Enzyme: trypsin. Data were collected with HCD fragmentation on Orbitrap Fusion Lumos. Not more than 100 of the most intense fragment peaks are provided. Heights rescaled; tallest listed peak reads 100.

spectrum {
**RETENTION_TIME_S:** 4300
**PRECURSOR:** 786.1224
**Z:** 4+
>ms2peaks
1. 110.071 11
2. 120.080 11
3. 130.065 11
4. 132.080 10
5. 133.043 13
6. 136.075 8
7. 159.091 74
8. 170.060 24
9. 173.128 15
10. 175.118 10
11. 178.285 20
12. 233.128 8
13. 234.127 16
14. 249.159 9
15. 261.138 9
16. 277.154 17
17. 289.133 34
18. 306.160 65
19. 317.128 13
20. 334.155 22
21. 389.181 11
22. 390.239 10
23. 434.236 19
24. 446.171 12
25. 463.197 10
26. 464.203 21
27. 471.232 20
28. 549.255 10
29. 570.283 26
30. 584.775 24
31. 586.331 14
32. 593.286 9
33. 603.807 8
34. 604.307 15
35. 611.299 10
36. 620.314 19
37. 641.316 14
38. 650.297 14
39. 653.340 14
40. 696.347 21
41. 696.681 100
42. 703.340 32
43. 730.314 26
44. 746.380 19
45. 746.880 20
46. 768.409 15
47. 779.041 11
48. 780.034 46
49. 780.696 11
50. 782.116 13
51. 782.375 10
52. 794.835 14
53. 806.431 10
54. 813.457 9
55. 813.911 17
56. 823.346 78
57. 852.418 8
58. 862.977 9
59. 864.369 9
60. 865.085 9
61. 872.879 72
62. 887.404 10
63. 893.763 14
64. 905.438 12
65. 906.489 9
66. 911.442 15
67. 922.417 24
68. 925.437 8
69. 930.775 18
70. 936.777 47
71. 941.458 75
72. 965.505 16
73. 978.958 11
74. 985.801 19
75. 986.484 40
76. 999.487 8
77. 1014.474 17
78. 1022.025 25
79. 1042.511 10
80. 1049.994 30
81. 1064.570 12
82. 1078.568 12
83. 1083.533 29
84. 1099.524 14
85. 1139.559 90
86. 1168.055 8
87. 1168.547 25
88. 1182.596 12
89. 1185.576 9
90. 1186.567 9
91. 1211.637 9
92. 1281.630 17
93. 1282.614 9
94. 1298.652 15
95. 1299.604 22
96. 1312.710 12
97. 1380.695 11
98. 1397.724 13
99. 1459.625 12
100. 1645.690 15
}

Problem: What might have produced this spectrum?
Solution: WFESSGIHVAALVVGEC[+57.0215]C[+57.0215]PTPSHWSATR (near certain)

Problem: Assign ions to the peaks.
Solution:
m/z 175.118: y1 +R
m/z 434.236: y4 +SAT
m/z 620.314: y5 +W
m/z 941.458: y8 +PSH
m/z 471.232: y8++
m/z 1042.511: y9 +T
m/z 1139.559: y10 +P
m/z 570.283: y10++
m/z 650.297: y11++ +C[+57.0215]
m/z 1459.625: y12 +C[+57.0215]
m/z 730.314: y12++
m/z 794.835: y13++ +E
m/z 1645.690: y14 +G
m/z 823.346: y14++
m/z 872.879: y15++ +V
m/z 922.417: y16++ +V
m/z 978.958: y17++ +L
m/z 1014.474: y18++ +A
m/z 1049.994: y19++ +A
m/z 1099.524: y20++ +V
m/z 1168.055: y21++ +H
m/z 779.041: y21+++
m/z 893.763: y25+++
m/z 936.777: y26+++ +E
m/z 985.801: y27+++ +F
m/z 334.155: b2 +WF
m/z 463.197: b3 +E
m/z 1185.576: b11
m/z 593.286: b11++
m/z 1298.652: b12 +L
m/z 1397.724: b13 +V
m/z 864.369: y15-NH3++
m/z 768.409: b15-H2O++
m/z 306.160: a2
m/z 446.171: VGEC[+57.0215] internal
m/z 110.071: immonium H
m/z 120.080: immonium F
m/z 133.043: immonium C(cam)
m/z 159.091: immonium W

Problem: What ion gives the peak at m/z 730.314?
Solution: m/z: 730.314 | Ion: y12++ | Description: the last 12 residues (CCPTPSHWSATR), charge 2+

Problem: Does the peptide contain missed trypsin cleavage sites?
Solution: It has none.

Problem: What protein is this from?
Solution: Multifunctional protein CAD (CAD, P27708), residues 75 to 102.

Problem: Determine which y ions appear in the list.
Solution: y1, y4, y5, y8, y9, y10, y11, y12, y13, y14, y15, y16, y17, y18, y19, y20, y21, y25, y26 and y27.